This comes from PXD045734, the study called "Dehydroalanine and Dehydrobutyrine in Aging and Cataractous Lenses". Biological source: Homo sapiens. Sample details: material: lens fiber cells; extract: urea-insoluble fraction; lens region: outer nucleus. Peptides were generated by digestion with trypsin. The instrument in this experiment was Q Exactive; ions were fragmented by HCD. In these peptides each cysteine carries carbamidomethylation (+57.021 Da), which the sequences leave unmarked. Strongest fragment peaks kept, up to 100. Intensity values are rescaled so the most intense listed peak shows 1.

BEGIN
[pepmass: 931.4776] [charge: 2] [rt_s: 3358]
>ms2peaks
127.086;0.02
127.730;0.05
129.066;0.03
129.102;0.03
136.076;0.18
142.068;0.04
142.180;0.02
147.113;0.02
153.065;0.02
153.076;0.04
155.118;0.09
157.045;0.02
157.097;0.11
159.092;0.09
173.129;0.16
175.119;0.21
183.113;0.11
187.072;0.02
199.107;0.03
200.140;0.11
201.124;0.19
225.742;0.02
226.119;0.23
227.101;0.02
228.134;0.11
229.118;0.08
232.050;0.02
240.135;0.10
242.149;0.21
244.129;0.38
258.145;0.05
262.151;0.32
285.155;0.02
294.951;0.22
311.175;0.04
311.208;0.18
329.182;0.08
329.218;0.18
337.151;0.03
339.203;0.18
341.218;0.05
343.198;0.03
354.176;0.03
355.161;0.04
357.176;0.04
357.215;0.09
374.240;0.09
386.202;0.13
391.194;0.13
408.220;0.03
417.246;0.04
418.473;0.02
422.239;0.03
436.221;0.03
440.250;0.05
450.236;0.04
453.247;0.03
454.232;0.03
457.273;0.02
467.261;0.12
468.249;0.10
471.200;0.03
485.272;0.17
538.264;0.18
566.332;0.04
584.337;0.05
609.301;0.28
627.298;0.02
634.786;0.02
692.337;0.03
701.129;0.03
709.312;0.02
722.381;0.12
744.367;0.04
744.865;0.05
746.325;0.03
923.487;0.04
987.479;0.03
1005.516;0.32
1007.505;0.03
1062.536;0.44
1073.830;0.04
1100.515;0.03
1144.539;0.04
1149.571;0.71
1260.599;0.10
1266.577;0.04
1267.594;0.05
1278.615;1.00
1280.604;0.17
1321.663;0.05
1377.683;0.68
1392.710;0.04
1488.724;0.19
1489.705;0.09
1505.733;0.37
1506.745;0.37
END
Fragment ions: 175.12 y1+ +R, 262.15 y2+ +S, 391.19 y3+ +E, 538.26 y4+ +F, 609.30 y5+ +A, 722.38 y6+ +L, 1005.52 y8+ +PW, 1062.54 y9+ +G, 1149.57 y10+ +S, 1278.62 y11+ +E, 1377.68 y12+ +V, 1505.73 y13+ +Q, 157.10 b2+ +VG, 244.13 b3+ +S, 357.22 b4+ +I, 485.27 b5+ +Q, 584.34 b6+ +V, 1260.60 y11-H2O+, 1488.72 y13-NH3+, 744.37 y13-H2O++, 744.87 y13-NH3++, 226.12 b3-H2O+, 339.20 b4-H2O+, 467.26 b5-H2O+, 468.25 b5-NH3+, 566.33 b6-H2O+, 129.10 a2+, 329.22 a4+, 173.13 internal SI-CO, 183.11 internal SI-H2O, 200.14 internal QV-CO, 201.12 internal SI, 228.13 internal QV, 229.12 internal VE, 240.14 internal GSI-H2O, 242.15 internal IQ, 258.15 internal GSI, 329.18 internal SIQ, 341.22 internal IQV, 357.18 internal QVE, 386.20 internal GSIQ, 159.09 imm(W), 1506.75 y13+ isotope
Shortlist:
1. VGSIQVESGPWLAFESR, 0.99
Mods: none | Calculated mass: 1860.9370 Da | Bonds covered: 14 of 16 | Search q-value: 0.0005 | Protein: Beta-crystallin B3 (CRYBB3, P26998) | Protein positions: 56-72 | Protein's organism: Homo sapiens | Measured neutral mass: 1860.941 Da | Order taken from the database: V1-G2, P10-W11